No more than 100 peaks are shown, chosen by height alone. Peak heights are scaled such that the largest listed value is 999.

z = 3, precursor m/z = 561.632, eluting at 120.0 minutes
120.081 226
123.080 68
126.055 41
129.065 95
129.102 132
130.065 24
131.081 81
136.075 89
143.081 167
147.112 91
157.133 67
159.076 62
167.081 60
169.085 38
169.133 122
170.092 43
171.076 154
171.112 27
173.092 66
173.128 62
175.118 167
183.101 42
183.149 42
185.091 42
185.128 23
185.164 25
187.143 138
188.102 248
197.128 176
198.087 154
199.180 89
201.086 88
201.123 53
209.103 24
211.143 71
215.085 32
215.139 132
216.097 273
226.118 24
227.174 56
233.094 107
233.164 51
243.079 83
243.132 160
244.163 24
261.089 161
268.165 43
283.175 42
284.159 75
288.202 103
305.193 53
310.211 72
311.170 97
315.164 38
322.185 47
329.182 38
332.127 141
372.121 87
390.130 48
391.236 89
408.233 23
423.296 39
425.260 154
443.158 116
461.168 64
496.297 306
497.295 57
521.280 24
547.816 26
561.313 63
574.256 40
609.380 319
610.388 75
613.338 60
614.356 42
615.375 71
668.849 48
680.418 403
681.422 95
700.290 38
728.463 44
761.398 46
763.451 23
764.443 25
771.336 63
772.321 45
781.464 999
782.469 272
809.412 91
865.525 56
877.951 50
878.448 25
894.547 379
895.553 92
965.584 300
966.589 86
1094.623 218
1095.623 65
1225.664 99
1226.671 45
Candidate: NTIEMQ(deam)AITALAHLR
Confidence in the match: 0.99
Runners-up: none found
PTMs: deamidation on Q6
Molecular formula: C72H123N21O23S
Share of listed intensity explained: 69%
Bond coverage: 13 of 14
Source protein: GTP-binding protein 4 (GTPBP4, Q9BZE4)
Organism: Homo sapiens
Peak annotations:
* 175.118 = y1 +R
* 288.202 = y2 +L
* 425.260 = y3 +H
* 496.297 = y4 +A
* 609.380 = y5 +L
* 305.193 = y5^2+
* 680.418 = y6 +A
* 781.464 = y7 +T
* 391.236 = y7^2+
* 894.547 = y8 +I
* 965.584 = y9 +A
* 1094.623 = y10 +Q(deam)
* 547.816 = y10^2+
* 1225.664 = y11 +M
* 613.338 = y11^2+
* 216.097 = b2 +NT
* 329.182 = b3 +I
* 408.233 = y3-NH3
* 763.451 = y7-H2O
* 764.443 = y7-NH3
* 668.849 = y12-H2O^2+
* 198.087 = b2-H2O
* 311.170 = b3-H2O
* 700.290 = b6-H2O
* 771.336 = b7-H2O
* 772.321 = b7-NH3
* 188.102 = a2
* 157.133 = int. AI-CO
* 173.092 = int. TA
* 185.128 = int. AI
* 187.143 = int. TI-CO
* 197.128 = int. TI-H2O
* 201.086 = int. Q(deam)A
* 209.103 = int. AH
* 215.139 = int. TI
* 233.094 = int. EM-CO
* 243.079 = int. EM-H2O
* 243.132 = int. IE
* 261.089 = int. EM
* 322.185 = int. LAH
* 332.127 = int. MQ(deam)A
* 372.121 = int. EMQ(deam)-H2O
* 390.130 = int. EMQ(deam)
* 461.168 = int. EMQ(deam)A
* 610.388 = y5 iso1
* 681.422 = y6 iso1
* 782.469 = y7 iso1
* 895.553 = y8 iso1
* 966.589 = y9 iso1
* 1095.623 = y10 iso1
* 1226.671 = y11 iso1

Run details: Sampled organism(s): Homo sapiens. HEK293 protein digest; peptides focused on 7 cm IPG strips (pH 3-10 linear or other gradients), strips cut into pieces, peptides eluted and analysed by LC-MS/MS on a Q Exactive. Sample details: run type: fraction series; strain: HEK293; material: cells; dose: 1 mg peptide; fraction: 04. The proteins had been digested by trypsin. The spectra were recorded with HCD fragmentation.